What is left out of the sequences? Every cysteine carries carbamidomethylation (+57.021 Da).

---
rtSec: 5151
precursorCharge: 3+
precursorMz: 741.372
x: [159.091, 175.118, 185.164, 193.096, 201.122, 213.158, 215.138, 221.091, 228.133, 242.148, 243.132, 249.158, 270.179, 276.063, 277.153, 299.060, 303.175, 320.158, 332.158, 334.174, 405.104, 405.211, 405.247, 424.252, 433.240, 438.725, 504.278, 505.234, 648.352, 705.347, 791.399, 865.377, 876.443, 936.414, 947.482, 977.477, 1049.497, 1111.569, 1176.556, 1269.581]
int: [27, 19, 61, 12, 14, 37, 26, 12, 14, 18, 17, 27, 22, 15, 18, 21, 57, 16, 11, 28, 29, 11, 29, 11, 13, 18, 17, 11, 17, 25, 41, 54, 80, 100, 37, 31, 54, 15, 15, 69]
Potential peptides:
- YLAGVSGSGAQGGAVAPMTGTIEK - 90%
Modified residues: none
Formula: C95H156N26O33S
Explained intensity: 24%
Bonds covered: 7 of 23
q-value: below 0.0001
Order not shown by the fragments: Y1-L2, A3-G4, S6-A14, P17-M18, T19-K24
What each peak is: y8 876.44 | y9 947.48 | a2 249.16 | internal LAG 242.15 | b2 277.15 | y8++ 438.73 | b5 504.28 | y6 648.35 | b14 1176.56 | internal AGV 228.13 | b4 405.21

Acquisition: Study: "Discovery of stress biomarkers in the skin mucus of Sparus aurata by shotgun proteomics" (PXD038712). The sample is from Sparus aurata. Recorded for this sample: material: skin mucus; treatment: hypoxia. The peptides come from proteins digested with trypsin. The mass spectrometer used for acquisition was Q Exactive.